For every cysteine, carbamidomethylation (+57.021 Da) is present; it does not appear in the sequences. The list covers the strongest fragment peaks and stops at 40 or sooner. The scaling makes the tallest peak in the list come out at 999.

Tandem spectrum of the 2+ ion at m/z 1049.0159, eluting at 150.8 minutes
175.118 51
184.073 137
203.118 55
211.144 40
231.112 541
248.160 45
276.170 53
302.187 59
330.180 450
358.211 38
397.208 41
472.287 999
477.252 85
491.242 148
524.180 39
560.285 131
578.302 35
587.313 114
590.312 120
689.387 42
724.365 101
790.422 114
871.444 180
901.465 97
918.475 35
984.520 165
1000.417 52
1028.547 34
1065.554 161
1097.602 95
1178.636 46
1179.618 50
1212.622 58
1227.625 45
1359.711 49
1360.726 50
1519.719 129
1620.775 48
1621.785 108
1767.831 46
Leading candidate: (+26)-FGVFTCFDILFHDPTVR
Conf.: 0.90
Runners-up: none close
Modifications: an acetaldehyde adduct on the N-terminus | Theoretical neutral mass: 2096.0190 Da | Cleavages seen: 13 of 16 | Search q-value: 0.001 | Source protein: Biotinidase (LOC106570600, A0A1S3M651) | Location: 220-236 | Taxon: Salmo salar | Precursor neutral mass: 2096.017 Da | Order not shown by the fragments: F1-G2, P14-V16
Ions assigned: 175.118 [y1], 472.287 [y4], 587.313 [y5], 724.365 [y6], 871.444 [y7], 984.520 [y8], 1097.602 [y9], 1212.622 [y10], 1359.711 [y11], 1519.719 [y12], 1620.775 [y13], 1767.831 [y14], 231.112 [b2], 330.180 [b3], 477.252 [b4], 578.302 [b5], 1000.417 [b8], 358.211 [y3-NH3], 560.285 [b5-H2O], 203.118 [a2], 302.187 [a3], 524.180 [internal TCFD]

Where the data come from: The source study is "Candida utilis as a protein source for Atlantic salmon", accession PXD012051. In terms of species, the sample is from Salmo salar. Protease: trypsin. Source instrument: Q Exactive.